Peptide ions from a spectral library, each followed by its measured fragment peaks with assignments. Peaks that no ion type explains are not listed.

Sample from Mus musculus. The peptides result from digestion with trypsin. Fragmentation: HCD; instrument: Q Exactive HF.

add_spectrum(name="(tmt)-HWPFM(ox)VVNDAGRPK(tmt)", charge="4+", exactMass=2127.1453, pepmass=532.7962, peakList=[(120.081,14,"immonium F"),(159.092,66,"immonium W"),(217.134,32,"PF-CO internal"),(230.077,7,"ND internal"),(230.170,87,"intact tag"),(237.168,2,"y2²⁺"),(245.129,12,"PF internal"),(277.158,7,"b2²⁺"),(285.167,6,"AGR internal"),(325.684,19,"b3²⁺"),(329.146,3,"VND internal"),(339.234,23,"a1"),(367.229,100,"b1"),(376.276,16,"y1"),(379.248,17,"y5²⁺"),(392.164,3,"PFM(ox) internal"),(399.218,6,"b4²⁺"),(473.328,47,"y2"),(493.782,8,"y7²⁺"),(525.313,15,"a2"),(543.317,10,"y8²⁺"),(553.309,50,"b2"),(592.851,8,"y9²⁺"),(669.424,7,"y4-NH3"),(740.462,3,"y5-NH3"),(757.488,5,"y5"),(986.557,3,"y7"),(1085.627,6,"y8")])
Probability correct: 99%

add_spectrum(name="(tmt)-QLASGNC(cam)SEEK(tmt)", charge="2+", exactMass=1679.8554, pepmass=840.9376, peakList=[(230.171,100,"intact tag"),(330.234,15,"a1"),(358.229,60,"b1"),(376.276,27,"y1"),(443.319,11,"a2"),(471.313,26,"b2"),(505.318,8,"y2"),(542.350,19,"b3"),(629.383,12,"b4"),(634.361,6,"y3"),(721.394,7,"y4"),(800.444,5,"b6"),(960.473,4,"b7"),(1139.520,7,"y8"),(1210.553,4,"y9"),(1323.645,5,"y10")])
Probability correct: 99%

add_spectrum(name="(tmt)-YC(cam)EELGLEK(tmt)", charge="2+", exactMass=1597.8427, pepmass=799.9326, peakList=[(230.170,100,"intact tag"),(365.239,10,"a1"),(376.276,30,"y1"),(393.233,12,"b1"),(419.123,4,"C(cam)EE internal"),(505.319,10,"y2"),(525.269,3,"a2"),(553.265,8,"b2"),(618.403,4,"y3"),(654.313,5,"a3"),(675.424,11,"y4"),(682.308,8,"b3"),(783.356,8,"a4"),(788.508,4,"y5"),(811.350,18,"b4"),(896.439,3,"a5"),(917.550,2,"y6"),(924.435,8,"b5"),(953.455,2,"a6"),(981.455,15,"b6"),(1094.537,3,"b7"),(1206.622,4,"y8"),(1223.585,4,"b8")])
Probability correct: 99%

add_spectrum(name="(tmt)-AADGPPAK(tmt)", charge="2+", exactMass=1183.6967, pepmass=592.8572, peakList=[(155.082,7,"GP internal"),(230.170,100,"intact tag"),(252.134,2,"GPP internal"),(273.212,22,"a1"),(301.207,24,"b1"),(341.146,2,"ADGP internal"),(344.250,7,"a2"),(372.244,16,"b2"),(376.275,21,"y1"),(447.313,2,"y2"),(487.272,75,"b3"),(544.293,25,"b4"),(544.366,18,"y3"),(613.352,2,"a5"),(641.347,9,"b5"),(641.419,24,"y4"),(698.441,45,"y5"),(781.442,2,"a7"),(809.435,5,"b7"),(813.467,6,"y6"),(884.504,3,"y7")])
Probability correct: 99%

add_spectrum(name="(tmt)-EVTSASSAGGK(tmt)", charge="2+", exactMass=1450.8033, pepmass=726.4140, peakList=[(230.171,100,"intact tag"),(331.217,26,"a1"),(359.212,69,"b1"),(376.275,13,"y1"),(430.286,11,"a2"),(433.297,13,"y2"),(458.281,30,"b2"),(490.319,27,"y3"),(531.335,2,"a3"),(559.330,18,"b3"),(561.357,19,"y4"),(618.366,3,"a4"),(628.351,7,"b4-H2O"),(646.361,18,"b4"),(648.389,17,"y5"),(689.404,6,"a5"),(699.390,2,"b5-H2O"),(717.399,14,"b5"),(735.420,18,"y6"),(776.435,2,"a6"),(786.421,3,"b6-H2O"),(804.430,10,"b6"),(806.459,11,"y7"),(863.471,2,"a7"),(873.452,8,"b7-H2O"),(891.462,7,"b7"),(893.491,14,"y8"),(944.489,2,"b8-H2O"),(962.497,2,"b8"),(994.539,15,"y9"),(1019.520,5,"b9"),(1093.605,8,"y10")])
Probability correct: 99%